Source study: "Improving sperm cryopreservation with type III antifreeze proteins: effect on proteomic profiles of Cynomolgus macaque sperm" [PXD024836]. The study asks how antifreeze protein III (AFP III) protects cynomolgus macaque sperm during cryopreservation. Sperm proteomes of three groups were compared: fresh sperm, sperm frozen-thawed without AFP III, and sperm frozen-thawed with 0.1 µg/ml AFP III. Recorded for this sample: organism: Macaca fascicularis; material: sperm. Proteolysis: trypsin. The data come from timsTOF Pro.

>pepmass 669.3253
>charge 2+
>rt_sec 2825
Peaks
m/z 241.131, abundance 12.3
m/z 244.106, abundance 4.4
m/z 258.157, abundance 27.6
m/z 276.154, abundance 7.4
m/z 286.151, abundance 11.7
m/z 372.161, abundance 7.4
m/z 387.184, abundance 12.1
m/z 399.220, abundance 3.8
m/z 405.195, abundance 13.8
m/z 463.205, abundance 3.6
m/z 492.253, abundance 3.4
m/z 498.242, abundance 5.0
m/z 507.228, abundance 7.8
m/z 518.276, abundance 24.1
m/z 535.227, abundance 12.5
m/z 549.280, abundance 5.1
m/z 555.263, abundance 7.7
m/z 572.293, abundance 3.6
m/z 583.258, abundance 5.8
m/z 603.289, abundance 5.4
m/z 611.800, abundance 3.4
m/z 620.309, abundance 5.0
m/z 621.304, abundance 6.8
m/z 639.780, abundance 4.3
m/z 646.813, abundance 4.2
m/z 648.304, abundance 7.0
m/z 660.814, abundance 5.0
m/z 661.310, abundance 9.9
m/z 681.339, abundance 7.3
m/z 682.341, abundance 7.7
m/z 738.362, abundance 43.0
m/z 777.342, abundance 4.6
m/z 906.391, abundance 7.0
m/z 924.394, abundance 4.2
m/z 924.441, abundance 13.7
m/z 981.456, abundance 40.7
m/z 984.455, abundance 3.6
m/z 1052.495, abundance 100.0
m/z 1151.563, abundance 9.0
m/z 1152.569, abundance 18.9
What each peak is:
* 244.106 = GW internal
* 258.157 = a2
* 276.154 = y2
* 286.151 = b2
* 372.161 = AGWG internal
* 387.184 = y3-H2O
* 405.195 = y3
* 518.276 = y4
* 660.814 = p-NH3++
* 681.339 = y5
* 738.362 = y6
* 924.441 = y7
* 981.456 = y8
* 1052.495 = y9
* 1151.563 = y10
Best match: WVAGWGYIEEK
ID confidence: firm, 99%
Elemental formula: C65H88N14O17; Theoretical neutral mass: 1336.6452 Da; Error: -6.8 ppm; Explained intensity: 67%; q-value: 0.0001; Neutral mass: 1336.636 Da; Peptide ends: one end was not made by the enzyme; Order taken from the database: E10-K11